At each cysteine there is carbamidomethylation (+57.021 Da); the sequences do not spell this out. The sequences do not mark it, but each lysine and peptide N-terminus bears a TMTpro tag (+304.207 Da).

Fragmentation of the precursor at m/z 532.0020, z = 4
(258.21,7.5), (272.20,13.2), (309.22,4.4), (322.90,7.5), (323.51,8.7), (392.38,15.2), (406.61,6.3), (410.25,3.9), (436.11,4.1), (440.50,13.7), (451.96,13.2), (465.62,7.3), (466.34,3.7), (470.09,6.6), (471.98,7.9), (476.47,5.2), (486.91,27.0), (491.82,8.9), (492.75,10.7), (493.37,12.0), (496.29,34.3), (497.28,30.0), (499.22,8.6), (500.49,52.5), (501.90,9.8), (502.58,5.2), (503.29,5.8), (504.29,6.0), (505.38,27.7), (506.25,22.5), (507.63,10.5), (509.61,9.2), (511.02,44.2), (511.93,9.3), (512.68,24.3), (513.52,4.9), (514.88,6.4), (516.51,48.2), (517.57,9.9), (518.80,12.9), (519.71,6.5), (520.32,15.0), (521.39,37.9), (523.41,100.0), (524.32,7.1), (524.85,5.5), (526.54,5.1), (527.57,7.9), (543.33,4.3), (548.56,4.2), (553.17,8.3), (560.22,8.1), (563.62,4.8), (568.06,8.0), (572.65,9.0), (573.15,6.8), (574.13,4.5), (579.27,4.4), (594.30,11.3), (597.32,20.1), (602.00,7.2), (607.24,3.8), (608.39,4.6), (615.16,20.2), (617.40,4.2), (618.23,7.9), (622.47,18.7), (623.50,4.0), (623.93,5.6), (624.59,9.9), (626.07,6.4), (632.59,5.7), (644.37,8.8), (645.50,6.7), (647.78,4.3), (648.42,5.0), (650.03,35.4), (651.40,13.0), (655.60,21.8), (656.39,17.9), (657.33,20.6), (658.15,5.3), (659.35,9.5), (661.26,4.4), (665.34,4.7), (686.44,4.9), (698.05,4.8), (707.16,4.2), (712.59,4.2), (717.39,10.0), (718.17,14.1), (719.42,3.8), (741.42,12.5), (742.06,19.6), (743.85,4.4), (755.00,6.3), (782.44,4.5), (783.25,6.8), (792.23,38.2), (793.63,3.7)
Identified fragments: 392.38 (y3), 521.39 (y4), 622.47 (y5), 782.44 (y6), 440.50 (y7(2+)), 741.42 (y12(2+)), 792.23 (y13(2+)), 623.50 (y5 13C)
Match: THTGERPYPCTECGR [0.99]
Mods: only the fixed ones
Chemical formula: C81[13C]7H138N26[15N]2O29S2
Monoisotopic mass: 2123.9801 Da
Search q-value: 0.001
Protein's organism: Mus musculus
Neutral mass: 2123.979 Da
Order taken from the database: T1-H2, G4-Y8, C13-R15

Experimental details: The sample material stems from Mus musculus. The sample was digested using trypsin. MS instrument: Orbitrap Eclipse | fragmentation: CID. Fragment masses are of low resolution, good to about 0.5 m/z.